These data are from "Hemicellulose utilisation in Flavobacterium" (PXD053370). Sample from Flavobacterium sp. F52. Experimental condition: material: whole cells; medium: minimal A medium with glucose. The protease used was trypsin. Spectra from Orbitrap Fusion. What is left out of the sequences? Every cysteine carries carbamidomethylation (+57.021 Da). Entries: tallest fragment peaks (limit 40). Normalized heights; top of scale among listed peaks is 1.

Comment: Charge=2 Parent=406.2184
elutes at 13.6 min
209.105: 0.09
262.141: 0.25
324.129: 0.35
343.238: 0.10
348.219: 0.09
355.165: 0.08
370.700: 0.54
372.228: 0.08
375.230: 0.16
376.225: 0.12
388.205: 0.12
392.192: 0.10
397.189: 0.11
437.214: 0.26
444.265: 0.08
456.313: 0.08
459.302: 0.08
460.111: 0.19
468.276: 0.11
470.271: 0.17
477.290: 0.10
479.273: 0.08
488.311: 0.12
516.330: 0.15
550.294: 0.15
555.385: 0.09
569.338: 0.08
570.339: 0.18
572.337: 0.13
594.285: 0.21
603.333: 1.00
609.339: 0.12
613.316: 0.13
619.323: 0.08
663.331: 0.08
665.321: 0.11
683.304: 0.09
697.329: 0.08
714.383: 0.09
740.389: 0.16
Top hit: AHDLLDK, very strong, 99%
Mods: none
Molecular formula: C35H58N10O12
Calculated mass: 810.4236 Da
Backbone bonds with an ion: 6 of 6
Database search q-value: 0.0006
Fragment annotation:
209.105  b2
262.141  y2
324.129  b3
370.700  y6++
375.230  y3
437.214  b4
488.311  y4
550.294  b5
603.333  y5
665.321  b6
740.389  y6